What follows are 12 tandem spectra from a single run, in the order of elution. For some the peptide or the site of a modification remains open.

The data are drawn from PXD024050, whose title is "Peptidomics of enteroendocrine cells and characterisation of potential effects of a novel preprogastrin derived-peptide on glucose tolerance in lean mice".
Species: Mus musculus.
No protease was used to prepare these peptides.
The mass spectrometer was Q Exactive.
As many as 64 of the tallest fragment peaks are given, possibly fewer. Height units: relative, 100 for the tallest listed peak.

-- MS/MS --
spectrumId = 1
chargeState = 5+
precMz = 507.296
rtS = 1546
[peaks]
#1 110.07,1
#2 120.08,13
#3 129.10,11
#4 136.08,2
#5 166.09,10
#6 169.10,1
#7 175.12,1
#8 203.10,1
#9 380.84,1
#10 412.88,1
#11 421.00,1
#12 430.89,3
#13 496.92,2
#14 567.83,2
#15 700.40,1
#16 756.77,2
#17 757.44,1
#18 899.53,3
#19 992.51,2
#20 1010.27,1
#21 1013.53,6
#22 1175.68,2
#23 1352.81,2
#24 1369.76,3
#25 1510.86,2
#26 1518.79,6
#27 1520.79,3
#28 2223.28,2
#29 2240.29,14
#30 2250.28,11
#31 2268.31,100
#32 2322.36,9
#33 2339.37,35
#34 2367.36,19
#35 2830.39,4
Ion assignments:
| m/z | ion |
|---|---|
| 166.09 | y(1) |
| 700.40 | b(6) |
| 899.53 | b(8) |
| 2268.31 | b(20) |
| 756.77 | b(20)^3 |
| 2367.36 | b(21) |
| 2250.28 | b(20)-H2O |
| 1175.68 | b(21)-NH3^2 |
| 2240.29 | a(20) |
| 2339.37 | a(21) |
| 203.10 | internal TT |
| 120.08 | imm F |
Sequences that fit:
1. [Acetyl]-SSKRAKAKTTKKRPQRATSNVF | possible, 60%

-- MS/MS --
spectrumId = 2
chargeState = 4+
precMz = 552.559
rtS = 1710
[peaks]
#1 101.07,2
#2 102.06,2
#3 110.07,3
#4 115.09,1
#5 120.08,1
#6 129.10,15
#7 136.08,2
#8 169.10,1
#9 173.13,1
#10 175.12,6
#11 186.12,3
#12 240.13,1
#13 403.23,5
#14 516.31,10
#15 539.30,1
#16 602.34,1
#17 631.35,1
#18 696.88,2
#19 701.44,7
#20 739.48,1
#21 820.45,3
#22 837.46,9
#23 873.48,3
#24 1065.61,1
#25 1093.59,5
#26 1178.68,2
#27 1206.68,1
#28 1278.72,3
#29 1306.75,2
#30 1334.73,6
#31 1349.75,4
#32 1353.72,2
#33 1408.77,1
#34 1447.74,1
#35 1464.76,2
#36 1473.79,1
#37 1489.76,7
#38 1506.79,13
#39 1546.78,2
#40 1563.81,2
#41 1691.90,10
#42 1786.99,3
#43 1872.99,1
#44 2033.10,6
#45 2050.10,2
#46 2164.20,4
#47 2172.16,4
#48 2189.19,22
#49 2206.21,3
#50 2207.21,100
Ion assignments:
| m/z | ion |
|---|---|
| 175.12 | y(1) |
| 403.23 | y(3) |
| 516.31 | y(4) |
| 701.44 | y(6) |
| 873.48 | y(8) |
| 1093.59 | b(9) |
| 1206.68 | b(10) |
| 1334.73 | b(11) |
| 1506.79 | b(13) |
| 1563.81 | b(14) |
| 1691.90 | b(15) |
| 602.34 | b(16)^3 |
| 2033.10 | b(18) |
| 1353.72 | y(12)-NH3 |
| 120.08 | b(2)-NH3^2 |
| 820.45 | b(7)-NH3 |
| 1489.76 | b(13)-NH3 |
| 1546.78 | b(14)-NH3 |
| 1786.99 | b(16)-H2O |
| 1065.61 | a(9) |
| 1178.68 | a(10) |
| 1306.75 | a(11) |
| 2207.21 | precursor |
| 101.07 | imm Q |
Sequences that fit:
1. RVGRRPDQQLQGDGKLIDR | confident, 99%
Calculated monoisotopic mass: 2206.2043 Da; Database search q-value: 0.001; Order not shown by the fragments: R1-Q9, G12-D13, I17-D18

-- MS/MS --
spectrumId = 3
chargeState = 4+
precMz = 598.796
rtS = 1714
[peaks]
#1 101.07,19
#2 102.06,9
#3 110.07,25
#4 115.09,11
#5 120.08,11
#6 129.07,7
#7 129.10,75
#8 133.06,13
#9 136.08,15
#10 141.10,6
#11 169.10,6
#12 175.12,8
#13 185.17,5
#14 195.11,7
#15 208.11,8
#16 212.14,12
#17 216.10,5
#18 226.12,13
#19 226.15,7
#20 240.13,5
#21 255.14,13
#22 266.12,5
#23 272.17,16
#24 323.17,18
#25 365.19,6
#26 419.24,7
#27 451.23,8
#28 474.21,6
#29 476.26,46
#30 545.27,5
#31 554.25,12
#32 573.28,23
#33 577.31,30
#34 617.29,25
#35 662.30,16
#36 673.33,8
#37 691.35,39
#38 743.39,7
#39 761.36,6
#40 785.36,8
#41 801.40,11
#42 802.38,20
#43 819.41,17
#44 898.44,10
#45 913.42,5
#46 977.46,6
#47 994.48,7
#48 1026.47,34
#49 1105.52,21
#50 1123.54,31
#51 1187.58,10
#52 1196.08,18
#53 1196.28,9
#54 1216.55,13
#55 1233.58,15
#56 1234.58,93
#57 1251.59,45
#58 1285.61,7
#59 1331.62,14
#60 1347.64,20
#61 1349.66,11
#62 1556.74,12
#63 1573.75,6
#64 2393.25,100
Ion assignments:
| m/z | ion |
|---|---|
| 175.12 | y(1) |
| 272.17 | y(2) |
| 419.24 | y(3) |
| 476.26 | y(4) |
| 577.31 | y(5) |
| 691.35 | y(6) |
| 819.41 | y(7) |
| 226.12 | b(2) |
| 1123.54 | b(10) |
| 1251.59 | b(11) |
| 1573.75 | b(14) |
| 255.14 | y(2)-NH3 |
| 801.40 | y(7)-H2O |
| 802.38 | y(7)-NH3 |
| 208.11 | b(2)-H2O |
| 474.21 | b(4)-NH3 |
| 573.28 | b(5)-NH3 |
| 977.46 | b(9)-H2O |
| 1105.52 | b(10)-H2O |
| 1233.58 | b(11)-H2O |
| 1234.58 | b(11)-NH3 |
| 617.29 | b(11)-H2O^2 |
| 1331.62 | b(12)-NH3 |
| 1556.74 | b(14)-NH3 |
| 101.07 | a(1) |
| 195.11 | internal PP |
| 216.10 | internal NT |
| 266.12 | internal HQ |
| 323.17 | internal QPP |
| 365.19 | internal HQV |
| 451.23 | internal QQPP |
| 662.30 | internal PGNHQQ |
| 110.07 | imm H |
| 120.08 | imm F |
Sequences that fit:
1. QPHQVPGNHQQPPQQNTGFPR | confident, 99%
Calculated monoisotopic mass: 2391.1581 Da; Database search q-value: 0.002; Order not shown by the fragments: Q1-P2, H3-Q10, P12-Q14

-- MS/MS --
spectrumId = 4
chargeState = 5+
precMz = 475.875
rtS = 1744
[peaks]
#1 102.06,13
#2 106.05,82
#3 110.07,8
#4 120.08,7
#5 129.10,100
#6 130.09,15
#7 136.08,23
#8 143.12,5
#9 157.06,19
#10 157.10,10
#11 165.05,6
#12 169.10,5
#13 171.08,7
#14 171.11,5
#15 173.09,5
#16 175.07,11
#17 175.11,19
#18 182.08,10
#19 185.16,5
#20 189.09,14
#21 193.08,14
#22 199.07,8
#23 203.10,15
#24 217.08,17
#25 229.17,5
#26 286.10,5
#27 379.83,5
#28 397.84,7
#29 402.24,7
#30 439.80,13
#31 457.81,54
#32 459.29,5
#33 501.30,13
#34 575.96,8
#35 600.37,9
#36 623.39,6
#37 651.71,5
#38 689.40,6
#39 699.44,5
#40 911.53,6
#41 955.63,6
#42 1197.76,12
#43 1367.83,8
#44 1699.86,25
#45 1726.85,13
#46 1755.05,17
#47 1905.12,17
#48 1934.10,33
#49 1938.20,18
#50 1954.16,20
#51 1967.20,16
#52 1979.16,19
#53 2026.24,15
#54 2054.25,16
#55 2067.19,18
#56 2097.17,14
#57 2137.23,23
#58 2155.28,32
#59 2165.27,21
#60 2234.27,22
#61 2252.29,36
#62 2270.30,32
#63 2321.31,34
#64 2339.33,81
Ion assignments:
| m/z | ion |
|---|---|
| 106.05 | y(1) |
| 193.08 | y(2) |
| 203.10 | b(2) |
| 402.24 | b(4) |
| 501.30 | b(5) |
| 600.37 | b(6) |
| 699.44 | b(7) |
| 955.63 | b(9) |
| 1197.76 | b(11) |
| 1755.05 | b(16) |
| 623.39 | b(17)^3 |
| 1967.20 | b(18) |
| 2054.25 | b(19) |
| 2270.30 | b(21) |
| 175.07 | y(2)-H2O |
| 157.10 | b(3)-H2O^2 |
| 2165.27 | b(20)-H2O |
| 2252.29 | b(21)-H2O |
| 175.11 | a(2) |
| 2026.24 | a(19) |
| 102.06 | imm E |
Sequences that fit:
1. TTKAVVVKKIETRDGKLVSESS | confident, 99%
Calculated monoisotopic mass: 2374.3431 Da; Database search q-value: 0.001; Order not shown by the fragments: K3-A4, I10-E11, T12-K16

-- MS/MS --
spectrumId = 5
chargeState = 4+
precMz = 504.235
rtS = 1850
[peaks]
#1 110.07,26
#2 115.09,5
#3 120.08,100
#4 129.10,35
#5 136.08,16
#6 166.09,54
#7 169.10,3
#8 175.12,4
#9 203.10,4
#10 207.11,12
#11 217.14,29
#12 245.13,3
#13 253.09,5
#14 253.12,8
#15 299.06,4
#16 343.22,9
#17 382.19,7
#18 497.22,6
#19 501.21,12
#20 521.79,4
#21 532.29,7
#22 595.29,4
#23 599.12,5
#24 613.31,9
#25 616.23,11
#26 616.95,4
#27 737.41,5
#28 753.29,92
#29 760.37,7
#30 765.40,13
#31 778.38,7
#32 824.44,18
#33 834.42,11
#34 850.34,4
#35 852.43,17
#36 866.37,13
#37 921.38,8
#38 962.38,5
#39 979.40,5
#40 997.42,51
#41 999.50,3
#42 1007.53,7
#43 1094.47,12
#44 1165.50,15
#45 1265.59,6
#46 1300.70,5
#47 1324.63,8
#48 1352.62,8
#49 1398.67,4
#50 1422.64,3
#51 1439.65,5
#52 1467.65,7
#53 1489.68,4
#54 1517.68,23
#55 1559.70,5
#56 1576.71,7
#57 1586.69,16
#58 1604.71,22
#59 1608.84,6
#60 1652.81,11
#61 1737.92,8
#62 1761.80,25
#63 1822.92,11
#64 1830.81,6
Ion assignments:
| m/z | ion |
|---|---|
| 166.09 | y(1) |
| 253.12 | y(2) |
| 778.38 | y(7) |
| 245.13 | b(2) |
| 382.19 | b(3) |
| 497.22 | b(4) |
| 997.42 | b(8) |
| 1094.47 | b(9) |
| 1165.50 | b(10) |
| 1489.68 | b(13) |
| 1761.80 | b(16) |
| 616.95 | b(17)^3 |
| 760.37 | y(7)-H2O |
| 999.50 | y(10)-H2O |
| 979.40 | b(8)-H2O |
| 217.14 | a(2) |
| 169.10 | internal PA |
| 253.09 | internal HD |
| 501.21 | internal DNRD |
| 613.31 | internal PRQSGS |
| 110.07 | imm H |
| 120.08 | imm F |
Sequences that fit:
1. MLHDNRDDPAAPRQSGSF | confident, 99%
Calculated monoisotopic mass: 2012.9123 Da; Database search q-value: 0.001; Order not shown by the fragments: M1-L2, N5-D8, P12-R13, Q14-G16

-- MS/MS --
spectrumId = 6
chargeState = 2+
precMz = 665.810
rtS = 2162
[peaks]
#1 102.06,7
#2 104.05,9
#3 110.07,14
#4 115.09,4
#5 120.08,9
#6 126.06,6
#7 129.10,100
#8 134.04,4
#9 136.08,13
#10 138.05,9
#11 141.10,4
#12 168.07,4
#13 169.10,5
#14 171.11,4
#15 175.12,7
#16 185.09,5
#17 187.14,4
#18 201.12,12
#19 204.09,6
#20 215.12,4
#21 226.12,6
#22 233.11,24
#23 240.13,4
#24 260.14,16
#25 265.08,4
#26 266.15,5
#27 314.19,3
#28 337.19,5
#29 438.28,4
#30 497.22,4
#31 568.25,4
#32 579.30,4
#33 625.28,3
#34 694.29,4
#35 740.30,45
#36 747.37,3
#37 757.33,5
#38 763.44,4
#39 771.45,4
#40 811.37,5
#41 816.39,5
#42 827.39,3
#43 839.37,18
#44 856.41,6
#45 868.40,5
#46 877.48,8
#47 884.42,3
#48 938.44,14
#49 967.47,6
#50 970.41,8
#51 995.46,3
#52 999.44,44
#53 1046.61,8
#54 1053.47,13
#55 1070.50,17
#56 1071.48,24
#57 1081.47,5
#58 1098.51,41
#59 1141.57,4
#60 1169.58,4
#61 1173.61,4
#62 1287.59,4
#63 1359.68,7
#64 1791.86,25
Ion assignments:
| m/z | ion |
|---|---|
| 134.04 | y(1) |
| 233.11 | y(2) |
| 1071.48 | y(11) |
| 260.14 | b(2) |
| 827.39 | b(8) |
| 999.44 | b(10) |
| 1098.51 | b(11) |
| 1053.47 | y(11)-H2O |
| 579.30 | b(6)-NH3 |
| 1081.47 | b(11)-NH3 |
| 240.13 | internal PAA |
| 266.15 | internal PPA |
| 337.19 | internal PPAA |
| 497.22 | internal PPAAC[Carbamidomethyl] |
| 568.25 | internal PPAAC[Carbamidomethyl]A |
| 104.05 | imm M |
Sequences that fit:
1. MKPPAAC[Carbamidomethyl]AGDVVD | confident, 99%
Calculated monoisotopic mass: 1329.6057 Da; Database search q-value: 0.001; Order not shown by the fragments: M1-K2, P3-A8, G9-D10

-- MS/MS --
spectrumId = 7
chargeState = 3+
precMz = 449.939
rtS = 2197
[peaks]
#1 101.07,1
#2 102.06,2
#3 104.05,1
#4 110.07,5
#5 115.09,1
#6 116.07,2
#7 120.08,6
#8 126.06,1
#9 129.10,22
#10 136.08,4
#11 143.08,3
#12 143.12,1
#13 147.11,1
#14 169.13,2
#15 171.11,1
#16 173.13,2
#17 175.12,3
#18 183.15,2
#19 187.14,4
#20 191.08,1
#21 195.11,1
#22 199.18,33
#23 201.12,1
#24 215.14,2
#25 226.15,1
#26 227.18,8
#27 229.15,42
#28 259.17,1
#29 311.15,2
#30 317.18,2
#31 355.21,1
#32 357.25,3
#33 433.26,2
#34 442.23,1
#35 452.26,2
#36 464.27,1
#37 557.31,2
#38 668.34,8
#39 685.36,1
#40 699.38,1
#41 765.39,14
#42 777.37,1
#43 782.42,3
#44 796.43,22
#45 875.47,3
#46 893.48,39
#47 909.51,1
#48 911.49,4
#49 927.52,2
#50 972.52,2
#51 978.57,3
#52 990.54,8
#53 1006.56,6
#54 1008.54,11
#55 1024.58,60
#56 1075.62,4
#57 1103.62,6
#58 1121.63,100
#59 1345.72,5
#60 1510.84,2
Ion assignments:
| m/z | ion |
|---|---|
| 229.15 | y(2) |
| 357.25 | y(3) |
| 927.52 | y(8) |
| 464.27 | y(8)^2 |
| 1024.58 | y(9) |
| 1121.63 | y(10) |
| 227.18 | b(2) |
| 909.51 | y(8)-H2O |
| 1103.62 | y(10)-H2O |
| 199.18 | a(2) |
| 195.11 | internal PP |
| 226.15 | internal KP |
| 355.21 | internal PTR |
| 442.23 | internal PTDK |
| 452.26 | internal PPTR |
| 668.34 | internal PTRPTD |
Sequences that fit:
1. ILPPTRPTDKPL | probable, 90%
Calculated monoisotopic mass: 1346.7922 Da; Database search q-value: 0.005; Order not shown by the fragments: T5-D9, P11-L12

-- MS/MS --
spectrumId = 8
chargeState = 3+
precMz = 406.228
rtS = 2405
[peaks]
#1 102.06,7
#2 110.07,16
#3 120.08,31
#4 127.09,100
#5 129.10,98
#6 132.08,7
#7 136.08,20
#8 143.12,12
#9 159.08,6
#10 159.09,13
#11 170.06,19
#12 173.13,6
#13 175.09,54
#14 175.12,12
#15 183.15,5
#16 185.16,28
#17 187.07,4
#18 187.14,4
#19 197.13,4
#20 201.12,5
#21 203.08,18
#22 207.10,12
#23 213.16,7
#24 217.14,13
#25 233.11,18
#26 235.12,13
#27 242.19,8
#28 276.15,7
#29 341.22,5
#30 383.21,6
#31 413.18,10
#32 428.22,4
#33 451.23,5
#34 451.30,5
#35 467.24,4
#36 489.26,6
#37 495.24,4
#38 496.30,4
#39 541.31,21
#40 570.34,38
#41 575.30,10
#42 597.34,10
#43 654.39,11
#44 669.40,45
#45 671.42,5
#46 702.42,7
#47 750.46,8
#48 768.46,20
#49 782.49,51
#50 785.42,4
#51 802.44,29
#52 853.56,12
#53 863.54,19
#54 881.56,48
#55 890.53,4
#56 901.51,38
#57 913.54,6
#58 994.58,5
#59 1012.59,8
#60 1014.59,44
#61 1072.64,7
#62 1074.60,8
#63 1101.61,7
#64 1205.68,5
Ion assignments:
| m/z | ion |
|---|---|
| 901.51 | b(9) |
| 1014.59 | b(10) |
| 1101.61 | b(11) |
Sequences that fit:
1. TTLINTLSGLSP | unlikely, 25%

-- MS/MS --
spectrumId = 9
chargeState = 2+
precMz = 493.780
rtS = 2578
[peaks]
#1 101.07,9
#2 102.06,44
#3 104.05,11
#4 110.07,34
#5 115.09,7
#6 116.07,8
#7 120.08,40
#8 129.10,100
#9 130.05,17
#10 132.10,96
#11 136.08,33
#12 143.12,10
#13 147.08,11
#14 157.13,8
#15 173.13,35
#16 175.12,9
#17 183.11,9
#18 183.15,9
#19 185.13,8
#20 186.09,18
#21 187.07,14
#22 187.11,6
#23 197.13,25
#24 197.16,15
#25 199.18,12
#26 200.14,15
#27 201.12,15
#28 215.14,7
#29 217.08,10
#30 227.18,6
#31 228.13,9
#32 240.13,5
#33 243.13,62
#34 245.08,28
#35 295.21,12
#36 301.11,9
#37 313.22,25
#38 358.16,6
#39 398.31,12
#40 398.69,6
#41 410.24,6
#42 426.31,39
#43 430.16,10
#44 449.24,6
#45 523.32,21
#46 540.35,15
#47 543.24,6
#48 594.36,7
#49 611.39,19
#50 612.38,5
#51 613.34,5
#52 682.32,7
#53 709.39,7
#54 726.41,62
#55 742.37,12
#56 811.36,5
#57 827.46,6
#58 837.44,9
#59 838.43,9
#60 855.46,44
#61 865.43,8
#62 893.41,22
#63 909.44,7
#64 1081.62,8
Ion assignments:
| m/z | ion |
|---|---|
| 132.10 | y(1) |
| 200.14 | b(2) |
| 313.22 | b(3) |
| 426.31 | b(4) |
| 540.35 | b(5) |
| 611.39 | b(6) |
| 726.41 | b(7) |
| 855.46 | b(8) |
| 243.13 | y(2)-H2O |
| 358.16 | y(3)-H2O |
| 543.24 | y(5)-H2O |
| 183.11 | b(2)-NH3 |
| 295.21 | b(3)-H2O |
| 523.32 | b(5)-NH3 |
| 594.36 | b(6)-NH3 |
| 709.39 | b(7)-NH3 |
| 837.44 | b(8)-H2O |
| 838.43 | b(8)-NH3 |
| 398.31 | a(4) |
| 827.46 | a(8) |
| 301.11 | internal NAD |
| 430.16 | internal NADE |
| 102.06 | imm E |
Sequences that fit:
1. KALINADEL | confident, 98%
Calculated monoisotopic mass: 985.5444 Da; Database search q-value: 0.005; Order not shown by the fragments: K1-A2

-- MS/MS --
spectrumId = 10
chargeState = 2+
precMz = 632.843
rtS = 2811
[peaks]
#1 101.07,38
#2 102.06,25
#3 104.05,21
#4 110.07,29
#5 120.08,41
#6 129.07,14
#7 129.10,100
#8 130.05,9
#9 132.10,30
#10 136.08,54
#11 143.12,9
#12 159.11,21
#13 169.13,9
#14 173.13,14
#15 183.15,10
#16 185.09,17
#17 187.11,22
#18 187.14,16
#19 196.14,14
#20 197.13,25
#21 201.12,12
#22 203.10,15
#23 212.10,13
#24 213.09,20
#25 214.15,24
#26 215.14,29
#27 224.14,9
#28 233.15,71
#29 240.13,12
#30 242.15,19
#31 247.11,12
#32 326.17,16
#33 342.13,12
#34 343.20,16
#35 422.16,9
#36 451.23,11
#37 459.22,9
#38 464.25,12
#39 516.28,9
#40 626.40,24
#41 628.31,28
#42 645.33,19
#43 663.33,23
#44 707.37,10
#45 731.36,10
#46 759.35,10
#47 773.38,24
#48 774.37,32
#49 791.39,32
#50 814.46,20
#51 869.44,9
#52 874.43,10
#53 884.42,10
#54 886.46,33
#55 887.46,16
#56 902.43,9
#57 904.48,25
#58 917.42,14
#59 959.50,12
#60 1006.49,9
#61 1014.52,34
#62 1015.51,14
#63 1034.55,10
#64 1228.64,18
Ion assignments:
| m/z | ion |
|---|---|
| 132.10 | y(1) |
| 233.15 | y(2) |
| 242.15 | b(2) |
| 791.39 | b(6) |
| 904.48 | b(7) |
| 215.14 | y(2)-H2O |
| 343.20 | y(3)-H2O |
| 224.14 | b(2)-H2O |
| 516.28 | b(4)-NH3 |
| 645.33 | b(5)-NH3 |
| 773.38 | b(6)-H2O |
| 774.37 | b(6)-NH3 |
| 886.46 | b(7)-H2O |
| 887.46 | b(7)-NH3 |
| 1014.52 | b(8)-H2O |
| 1015.51 | b(8)-NH3 |
| 214.15 | a(2) |
| 422.16 | internal YEE |
| 102.06 | imm E |
| 136.08 | imm Y |
Sequences that fit:
1. QIKYEELQTL | confident, 98%
Calculated monoisotopic mass: 1263.6711 Da; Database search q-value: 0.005; Order not shown by the fragments: Q1-I2, K3-E6

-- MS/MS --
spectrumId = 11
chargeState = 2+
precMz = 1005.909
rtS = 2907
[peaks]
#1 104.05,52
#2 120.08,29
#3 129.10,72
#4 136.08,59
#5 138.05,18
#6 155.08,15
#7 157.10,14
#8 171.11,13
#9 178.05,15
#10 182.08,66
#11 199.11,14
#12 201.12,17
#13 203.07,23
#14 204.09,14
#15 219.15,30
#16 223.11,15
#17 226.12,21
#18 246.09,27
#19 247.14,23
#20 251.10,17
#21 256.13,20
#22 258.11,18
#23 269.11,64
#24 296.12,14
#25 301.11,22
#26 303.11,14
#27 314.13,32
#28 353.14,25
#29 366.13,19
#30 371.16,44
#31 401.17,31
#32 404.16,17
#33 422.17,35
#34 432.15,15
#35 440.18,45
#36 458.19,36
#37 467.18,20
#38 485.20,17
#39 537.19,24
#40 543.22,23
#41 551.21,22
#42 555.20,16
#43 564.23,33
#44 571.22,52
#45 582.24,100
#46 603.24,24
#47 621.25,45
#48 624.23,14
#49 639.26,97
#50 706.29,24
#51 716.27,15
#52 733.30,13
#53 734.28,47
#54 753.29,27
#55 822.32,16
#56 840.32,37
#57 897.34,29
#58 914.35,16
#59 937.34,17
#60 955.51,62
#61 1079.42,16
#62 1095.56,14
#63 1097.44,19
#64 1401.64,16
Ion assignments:
| m/z | ion |
|---|---|
| 182.08 | y(1) |
| 269.11 | y(2) |
| 582.24 | y(5) |
| 639.26 | y(6) |
| 1097.44 | y(10) |
| 157.10 | b(2) |
| 251.10 | y(2)-H2O |
| 366.13 | y(3)-H2O |
| 467.18 | y(4)-H2O |
| 564.23 | y(5)-H2O |
| 621.25 | y(6)-H2O |
| 822.32 | y(8)-H2O |
| 1079.42 | y(10)-H2O |
| 571.22 | b(6)-NH3 |
| 733.30 | b(7)-H2O |
| 734.28 | b(7)-NH3 |
| 897.34 | b(8)-NH3 |
| 129.10 | a(2) |
| 155.08 | internal GP |
| 171.11 | internal PT-CO |
| 199.11 | internal PT |
| 203.07 | internal DS |
| 246.09 | internal MN |
| 256.13 | internal GPT |
| 258.11 | internal QE |
| 296.12 | internal PTD-H2O |
| 301.11 | internal NGE |
| 303.11 | internal MNG |
| 314.13 | internal PTD |
| 371.16 | internal GPTD |
| 401.17 | internal PTDS |
| 432.15 | internal MNGE |
| 104.05 | imm M |
| 136.08 | imm Y |
Sequences that fit:
1. GVMNGEYYQESNGPTDSY | confident, 99%
Calculated monoisotopic mass: 2009.7949 Da; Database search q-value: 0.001; Order not shown by the fragments: G1-V2, M3-Y8, Q9-N12, P14-D16

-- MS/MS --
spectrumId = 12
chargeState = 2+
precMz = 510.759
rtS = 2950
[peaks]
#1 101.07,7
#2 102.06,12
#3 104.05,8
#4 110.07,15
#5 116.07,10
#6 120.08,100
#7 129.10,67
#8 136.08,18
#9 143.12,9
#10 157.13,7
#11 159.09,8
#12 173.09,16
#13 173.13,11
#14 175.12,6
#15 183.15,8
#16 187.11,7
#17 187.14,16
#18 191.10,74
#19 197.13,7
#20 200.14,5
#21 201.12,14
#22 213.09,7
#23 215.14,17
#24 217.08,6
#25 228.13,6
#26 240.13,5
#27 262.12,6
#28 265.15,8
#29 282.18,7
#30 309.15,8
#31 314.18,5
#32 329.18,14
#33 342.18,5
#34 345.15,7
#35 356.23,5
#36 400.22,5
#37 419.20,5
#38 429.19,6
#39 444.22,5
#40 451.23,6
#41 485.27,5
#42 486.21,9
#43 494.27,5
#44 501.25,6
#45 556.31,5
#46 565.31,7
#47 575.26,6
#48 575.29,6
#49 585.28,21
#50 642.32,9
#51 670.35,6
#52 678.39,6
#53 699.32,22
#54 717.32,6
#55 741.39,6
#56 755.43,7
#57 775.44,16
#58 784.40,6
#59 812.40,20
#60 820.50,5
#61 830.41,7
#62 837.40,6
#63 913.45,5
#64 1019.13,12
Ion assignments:
| m/z | ion |
|---|---|
| 191.10 | y(2) |
| 262.12 | b(3) |
| 717.32 | b(10) |
| 830.41 | b(11) |
| 173.09 | y(2)-H2O |
| 400.22 | y(5)-H2O |
| 556.31 | y(7)-H2O |
| 741.39 | y(10)-H2O |
| 429.19 | b(6)-H2O |
| 486.21 | b(7)-H2O |
| 585.28 | b(8)-H2O |
| 699.32 | b(10)-H2O |
| 812.40 | b(11)-H2O |
| 913.45 | b(12)-H2O |
| 187.14 | internal IT-CO |
| 197.13 | internal IT-H2O |
| 215.14 | internal IT |
| 228.13 | internal AGV |
| 329.18 | internal GGIT |
| 120.08 | imm F |
Sequences that fit:
1. GGFGGAGVGGITA | probable, 90%
Calculated monoisotopic mass: 1019.5036 Da; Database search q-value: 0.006; Order not shown by the fragments: G1-F3, G4-G10, T12-A13